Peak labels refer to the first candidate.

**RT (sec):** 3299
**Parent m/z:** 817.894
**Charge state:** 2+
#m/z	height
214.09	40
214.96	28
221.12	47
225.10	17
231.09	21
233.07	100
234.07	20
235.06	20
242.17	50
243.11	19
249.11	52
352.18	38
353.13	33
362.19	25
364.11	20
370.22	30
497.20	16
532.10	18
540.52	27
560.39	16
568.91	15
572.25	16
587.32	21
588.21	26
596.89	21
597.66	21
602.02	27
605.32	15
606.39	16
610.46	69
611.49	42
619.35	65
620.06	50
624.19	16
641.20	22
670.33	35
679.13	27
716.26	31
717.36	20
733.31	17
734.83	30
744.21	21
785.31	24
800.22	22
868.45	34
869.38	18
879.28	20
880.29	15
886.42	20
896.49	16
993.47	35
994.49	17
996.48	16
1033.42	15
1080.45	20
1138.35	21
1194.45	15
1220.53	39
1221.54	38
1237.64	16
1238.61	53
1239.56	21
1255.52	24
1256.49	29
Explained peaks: 233.07 -> y2 | 242.17 -> b2 | 214.09 -> a2 | 352.18 -> b3-H2O | 716.26 -> b6-NH3 | 370.22 -> b3 | 362.19 -> y3-H2O | 1255.52 -> b11 | 587.32 -> b5-NH3 | 1080.45 -> b9-NH3 | 733.31 -> b6 | 225.10 -> b2-NH3 | 896.49 -> b7 | 1237.64 -> b11-H2O
Peptide call: QLQPHEYNSGTFTL [90%]
Mods: none
Elemental formula: C73H107N19O24
Monoisotopic mass: 1633.7736 Da
Share of listed intensity explained: 25%
Backbone bonds with an ion: 6 of 13
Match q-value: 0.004
Peptide ends: one end was not made by the enzyme
Stretches of unproven order: Q1-L2, P4-E6, N8-T11, T13-L14

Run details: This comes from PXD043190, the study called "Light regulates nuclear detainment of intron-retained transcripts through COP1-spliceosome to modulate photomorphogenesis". Derived from Arabidopsis thaliana. Sample conditions: genotype: DCS5 overexpression (YFP tag); treatment: immunoprecipitation bait DCS5 (YFP tag). enzyme=trypsin. The instrument was Orbitrap Fusion, and the fragmentation method was HCD. MS2 resolution: low (0.5 m/z tolerance).